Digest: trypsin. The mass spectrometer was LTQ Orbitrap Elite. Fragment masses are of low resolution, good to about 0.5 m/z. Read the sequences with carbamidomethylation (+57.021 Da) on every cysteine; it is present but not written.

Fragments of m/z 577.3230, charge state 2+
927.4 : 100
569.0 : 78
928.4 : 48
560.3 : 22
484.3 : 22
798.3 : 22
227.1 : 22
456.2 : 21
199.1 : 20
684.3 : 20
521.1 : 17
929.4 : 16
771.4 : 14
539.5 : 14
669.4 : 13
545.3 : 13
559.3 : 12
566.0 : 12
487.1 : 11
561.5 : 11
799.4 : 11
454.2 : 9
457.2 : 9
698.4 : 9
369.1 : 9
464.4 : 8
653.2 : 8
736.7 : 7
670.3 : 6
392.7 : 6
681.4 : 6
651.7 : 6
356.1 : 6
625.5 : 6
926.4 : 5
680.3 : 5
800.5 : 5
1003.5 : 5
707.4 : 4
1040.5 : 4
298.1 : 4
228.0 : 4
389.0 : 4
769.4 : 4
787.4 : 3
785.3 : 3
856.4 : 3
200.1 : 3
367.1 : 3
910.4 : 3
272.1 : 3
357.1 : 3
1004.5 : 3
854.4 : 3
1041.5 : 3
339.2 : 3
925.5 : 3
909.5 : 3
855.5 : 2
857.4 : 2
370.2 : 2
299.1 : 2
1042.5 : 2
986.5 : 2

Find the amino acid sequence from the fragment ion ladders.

The 2+ precursor ion, m/z 577.3230, has neutral mass 1152.631 Da.

y series, read from the C-terminus, beginning at water plus a proton (19.018):
y ion 298.1: +279.1 = an unread stretch
y ion 369.1: +71.0 = A
y ion 456.2: +87.1 = S
y ion 669.4: +213.2 = possibly G + R, or N + V (order not shown)
y ion 798.3: +128.9 = E
y ion 927.4: +129.1 = E
y ion 1040.5: +113.1 = L/I
Taking the last y ion from MH+ leaves 113.1 = L/I

b ions: N-terminus first, starting mass one proton (1.007):
b2 227.1: +226.1 = possibly E + P, or L/I + L/I (order not shown)
b3 356.1: +129.0 = E
b ion 698.4: +342.3 = possibly R + W (order not shown)
b ion 785.3: +86.9 = S
b ion 856.4: +71.1 = A
b ion 1003.5: +147.1 = F
MH+ less water exceeds the last b ion by 132.1, corresponding to an unread stretch

Together the steps give LLEE[213.2]SAF[132.1], with each open stretch written as its mass. L is written for L/I.

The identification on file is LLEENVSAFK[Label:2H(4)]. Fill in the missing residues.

- NV: calculated 213.111, observed 213.2
- K[Label:2H(4)]: calculated 132.120, observed 132.1
Its calculated mass is 1152.633 Da, and the precursor gives 1152.631.

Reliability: 0.99
Fragment matches: [(199.1, "a2"), (227.1, "b2"), (298.1, "y2"), (356.1, "b3"), (369.1, "y3"), (370.2, "y3 13C"), (456.2, "y4"), (464.4, "y8^2"), (521.1, "y9^2"), (669.4, "y6"), (680.3, "b6-18"), (681.4, "b6-17"), (698.4, "b6"), (785.3, "b7"), (798.3, "y7"), (799.4, "y7 13C"), (856.4, "b8"), (857.4, "b8 13C"), (909.5, "y8-18"), (910.4, "y8-17"), (927.4, "y8"), (928.4, "y8 13C"), (986.5, "b9-17"), (1003.5, "b9"), (1004.5, "b9 13C"), (1040.5, "y9"), (1041.5, "y9 13C")]